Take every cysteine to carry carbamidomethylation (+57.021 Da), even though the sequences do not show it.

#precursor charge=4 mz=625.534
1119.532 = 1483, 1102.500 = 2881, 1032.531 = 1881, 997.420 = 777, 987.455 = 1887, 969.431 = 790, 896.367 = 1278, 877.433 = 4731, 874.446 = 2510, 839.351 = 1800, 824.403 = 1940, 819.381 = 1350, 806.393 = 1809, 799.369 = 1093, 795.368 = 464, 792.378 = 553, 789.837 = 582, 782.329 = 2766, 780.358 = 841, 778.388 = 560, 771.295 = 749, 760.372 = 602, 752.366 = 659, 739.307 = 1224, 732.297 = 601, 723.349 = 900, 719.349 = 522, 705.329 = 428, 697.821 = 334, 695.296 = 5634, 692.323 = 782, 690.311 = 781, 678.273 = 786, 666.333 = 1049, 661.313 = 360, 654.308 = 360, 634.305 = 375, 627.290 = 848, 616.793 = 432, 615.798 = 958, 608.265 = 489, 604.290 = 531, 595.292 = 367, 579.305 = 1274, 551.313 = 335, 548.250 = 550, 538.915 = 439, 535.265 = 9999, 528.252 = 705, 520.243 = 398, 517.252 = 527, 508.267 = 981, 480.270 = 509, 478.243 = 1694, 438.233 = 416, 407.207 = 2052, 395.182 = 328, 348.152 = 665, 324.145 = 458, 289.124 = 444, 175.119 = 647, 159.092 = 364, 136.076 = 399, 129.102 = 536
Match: LAWHASGTYDKNTGTGGSCGATMR - confident, 99%
Modifications: only the fixed ones
Chemical formula: C103H159N33O36S2
Calculated mass: 2498.1067 Da
Explained intensity: 57%
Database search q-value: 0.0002
Observed mass: 2498.107 Da
Assigned peaks: 535.265 (y5), 695.296 (y6), 1102.500 (b10), 782.329 (y7), 407.207 (y3), 824.403 (b8), 806.393 (b8-H2O), 839.351 (y8), 478.243 (y4), 896.367 (y9), 579.305 (b5), 666.333 (b6), 508.267 (b4), 615.798 (b11(2+)), 678.273 (y6-NH3), 690.311 (y14-H2O(2+)), 997.420 (y10), 348.152 (y6(2+)), 175.119 (y1), 517.252 (y5-H2O), 480.270 (a4), 324.145 (WH internal), 136.076 (Y immonium), 159.092 (W immonium), 551.313 (a5), 395.182 (AWH internal)

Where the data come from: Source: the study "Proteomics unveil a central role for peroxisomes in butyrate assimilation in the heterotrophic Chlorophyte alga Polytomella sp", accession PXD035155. Sample species: Polytomella sp. SAG 198.80. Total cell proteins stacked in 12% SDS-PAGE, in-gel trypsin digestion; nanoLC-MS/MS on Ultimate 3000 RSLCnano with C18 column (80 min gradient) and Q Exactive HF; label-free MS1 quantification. Conditions of this sample: strain: SAG 198.80; material: cells; medium: HBP medium with butyrate (1 gC/L); time: exponential growth phase. Proteolysis: trypsin. Data acquired on Q Exactive HF.